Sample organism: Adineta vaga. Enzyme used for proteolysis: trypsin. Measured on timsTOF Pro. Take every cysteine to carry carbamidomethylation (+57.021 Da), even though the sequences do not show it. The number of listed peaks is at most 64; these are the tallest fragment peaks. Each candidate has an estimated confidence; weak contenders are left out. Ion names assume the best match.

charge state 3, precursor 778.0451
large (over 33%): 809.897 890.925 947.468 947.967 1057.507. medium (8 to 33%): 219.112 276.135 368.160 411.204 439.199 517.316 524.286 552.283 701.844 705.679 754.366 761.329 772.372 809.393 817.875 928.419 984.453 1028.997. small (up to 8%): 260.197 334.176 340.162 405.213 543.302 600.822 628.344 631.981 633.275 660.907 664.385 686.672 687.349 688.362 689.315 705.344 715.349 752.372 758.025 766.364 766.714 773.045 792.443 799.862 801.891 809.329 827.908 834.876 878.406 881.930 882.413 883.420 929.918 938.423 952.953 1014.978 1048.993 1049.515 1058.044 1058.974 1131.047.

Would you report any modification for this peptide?
None to report.

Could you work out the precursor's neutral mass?
The expression (m/z − 1.00728) × 3 evaluates to 2331.113 Da.

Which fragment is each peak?
1057.507: y17++, 890.925: y14++, 947.967: y15++ isotope, 947.468: y15++, 809.897: y13++ isotope, 411.204: a4, 276.135: b3, 809.393: y13++, 1028.997: y16++, 552.283: b5, 524.286: a5, 439.199: b4, 705.679: y17+++ isotope, 772.372: precursor-NH3+++, 219.112: b2, 701.844: y11++, 517.316: y4, 754.366: y18+++, 368.160: internal FGY, 705.344: y17+++, 334.176: internal GYI, 1131.047: y18++, 752.372: y12++, 1048.993: y17-NH3++, 687.349: a6, 600.822: y9++, 882.413: y14-NH3++, 664.385: y5, 881.930: y14-H2O++, 792.443: y6, 834.876: b14++, 715.349: b6, 260.197: y2, 543.302: y8++

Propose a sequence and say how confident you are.
AFGYIYNTSDDRHQFWAIK - secure, 99%